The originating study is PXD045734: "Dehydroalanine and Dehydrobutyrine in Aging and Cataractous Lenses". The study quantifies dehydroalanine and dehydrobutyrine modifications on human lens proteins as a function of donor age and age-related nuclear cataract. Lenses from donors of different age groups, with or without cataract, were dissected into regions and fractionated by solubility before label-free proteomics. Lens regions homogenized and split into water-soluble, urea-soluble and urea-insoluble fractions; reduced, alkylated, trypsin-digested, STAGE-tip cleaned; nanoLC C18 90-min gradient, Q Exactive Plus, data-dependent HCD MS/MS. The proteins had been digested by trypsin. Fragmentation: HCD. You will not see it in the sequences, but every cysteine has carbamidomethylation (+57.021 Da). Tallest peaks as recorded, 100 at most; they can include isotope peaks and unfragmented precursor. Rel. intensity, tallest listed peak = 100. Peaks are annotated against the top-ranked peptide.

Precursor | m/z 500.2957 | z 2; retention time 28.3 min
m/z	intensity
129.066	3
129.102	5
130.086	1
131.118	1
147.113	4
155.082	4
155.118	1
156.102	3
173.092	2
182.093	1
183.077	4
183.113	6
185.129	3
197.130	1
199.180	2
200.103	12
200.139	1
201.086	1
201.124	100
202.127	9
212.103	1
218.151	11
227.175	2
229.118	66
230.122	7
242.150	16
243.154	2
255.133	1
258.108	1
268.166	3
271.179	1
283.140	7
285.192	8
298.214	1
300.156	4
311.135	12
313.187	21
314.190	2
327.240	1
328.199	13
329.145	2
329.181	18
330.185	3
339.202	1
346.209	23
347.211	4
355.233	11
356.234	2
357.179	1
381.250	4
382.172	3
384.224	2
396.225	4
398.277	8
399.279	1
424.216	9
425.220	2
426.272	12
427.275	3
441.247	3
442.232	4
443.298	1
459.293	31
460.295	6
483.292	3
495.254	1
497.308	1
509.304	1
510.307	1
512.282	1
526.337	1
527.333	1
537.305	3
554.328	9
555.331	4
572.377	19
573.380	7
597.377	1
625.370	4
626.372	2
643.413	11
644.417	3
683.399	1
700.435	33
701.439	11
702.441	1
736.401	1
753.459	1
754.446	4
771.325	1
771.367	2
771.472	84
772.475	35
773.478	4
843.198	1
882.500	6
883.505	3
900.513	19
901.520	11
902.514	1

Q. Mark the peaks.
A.
m/z 201.124: a2
m/z 771.472: y8
m/z 229.118: b2
m/z 772.475: y8 M+1
m/z 700.435: y7
m/z 459.293: y4
m/z 346.209: y3
m/z 313.187: int(LQA)
m/z 572.377: y5
m/z 900.513: y9
m/z 329.181: y3-NH3
m/z 242.150: int(LQ)
m/z 328.199: y3-H2O
m/z 200.103: int(QA)
m/z 426.272: int(ALLQ)
m/z 701.439: y7 M+1
m/z 355.233: int(LLQ)
m/z 901.520: y9 M+1
m/z 643.413: y6
m/z 218.151: y2
m/z 202.127: a2 M+1
m/z 573.380: y5 M+1
m/z 230.122: b2 M+1
m/z 460.295: y4 M+1
m/z 882.500: y9-H2O
m/z 129.102: y1-H2O
m/z 300.156: b3
m/z 147.113: y1
m/z 183.077: int(EA-H2O)
m/z 754.446: y8-NH3
m/z 773.478: y8 M+2
m/z 347.211: y3 M+1
m/z 330.185: y3-NH3 M+1
m/z 883.505: y9-H2O M+1
m/z 427.275: int(ALLQ) M+1
m/z 644.417: y6 M+1
m/z 185.129: int(AL)
m/z 129.066: int(AG)
m/z 356.234: int(LLQ) M+1
m/z 314.190: int(LQA) M+1
m/z 243.154: int(LQ) M+1
m/z 329.145: int(EAGA)
m/z 173.092: int(EA-CO)
m/z 227.175: int(LL)
m/z 199.180: int(LL-CO)
m/z 258.108: int(EAG)
m/z 357.179: b4
m/z 130.086: y1-NH3
m/z 201.086: int(EA)
m/z 200.139: y2-H2O
m/z 298.214: int(ALL)
m/z 702.441: y7 M+2

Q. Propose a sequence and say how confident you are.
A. VEAGALLQAK
Estimated probability: 0.99

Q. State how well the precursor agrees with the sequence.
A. Calculated m/z 500.2953 implies an error of +0.8 ppm.